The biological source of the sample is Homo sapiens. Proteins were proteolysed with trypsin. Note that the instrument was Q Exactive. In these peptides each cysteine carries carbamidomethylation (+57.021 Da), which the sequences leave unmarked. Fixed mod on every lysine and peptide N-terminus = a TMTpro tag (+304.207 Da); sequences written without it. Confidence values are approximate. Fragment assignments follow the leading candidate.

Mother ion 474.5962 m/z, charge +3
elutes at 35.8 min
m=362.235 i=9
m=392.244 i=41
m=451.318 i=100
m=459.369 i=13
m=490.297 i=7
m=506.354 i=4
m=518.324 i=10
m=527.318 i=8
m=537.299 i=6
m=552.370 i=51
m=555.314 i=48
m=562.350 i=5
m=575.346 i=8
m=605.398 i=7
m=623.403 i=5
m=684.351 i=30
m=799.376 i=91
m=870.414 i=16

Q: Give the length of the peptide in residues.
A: Peptide length = 7 residues.

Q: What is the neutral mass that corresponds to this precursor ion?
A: Take the m/z, subtract 1.00728, multiply what remains by 3, and you get 1420.767 Da.

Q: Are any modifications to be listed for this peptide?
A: No, nothing to report.

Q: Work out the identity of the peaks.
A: y1 +K (451.318) | y2 +T (552.370) | y3 +A (623.403) | b1 +S (392.244) | b2 +Y (555.314) | b3 +E (684.351) | b4 +D (799.376) | b5 +A (870.414) | y3-H2O (605.398) | b2-H2O (537.299) | a2 (527.318)

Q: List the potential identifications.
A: SYEDATK
Reliability: 99%
Other contenders: none close

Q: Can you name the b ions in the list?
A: b1, b2, b3, b4 and b5.

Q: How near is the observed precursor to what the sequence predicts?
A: Against the calculated m/z of 474.5971, the error is -1.9 ppm.